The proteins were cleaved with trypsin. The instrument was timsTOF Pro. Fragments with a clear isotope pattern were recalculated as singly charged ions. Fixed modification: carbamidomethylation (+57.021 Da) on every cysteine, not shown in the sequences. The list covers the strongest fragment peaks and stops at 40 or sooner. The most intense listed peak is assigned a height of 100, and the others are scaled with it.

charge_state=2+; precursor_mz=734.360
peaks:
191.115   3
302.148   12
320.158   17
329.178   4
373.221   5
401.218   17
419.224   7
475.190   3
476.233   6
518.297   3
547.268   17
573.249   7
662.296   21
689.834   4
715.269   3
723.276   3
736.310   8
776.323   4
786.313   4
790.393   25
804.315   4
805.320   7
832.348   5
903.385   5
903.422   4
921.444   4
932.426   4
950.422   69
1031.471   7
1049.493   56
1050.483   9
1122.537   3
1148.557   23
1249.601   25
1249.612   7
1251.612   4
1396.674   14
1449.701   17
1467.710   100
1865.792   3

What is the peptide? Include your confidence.
AFTVVCKDAEEAK
Match probability: 0.99

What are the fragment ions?
1467.710 = p+; 950.422 = y8+; 1049.493 = y9+; 790.393 = y7+; 1148.557 = y10+; 662.296 = y6+; 320.158 = b3+; 547.268 = y5+; 401.218 = b4-H2O+; 1396.674 = y12+; 302.148 = b3-H2O+; 419.224 = b4+; 1031.471 = y9-H2O+; 1249.612 = y11+; 476.233 = y4+; 921.444 = b8+; 689.834 = y12-H2O++; 329.178 = y3-H2O+; 932.426 = y8-H2O+; 903.422 = b8-H2O+; 518.297 = b5+; 191.115 = a2+

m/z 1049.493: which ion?
The peak at m/z 1049.493 is y9+: the last 9 residues (VCKDAEEAK), charge 1+.

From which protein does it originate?
Aspartate aminotransferase, mitochondrial (Got2, P05202), residues 290 to 302.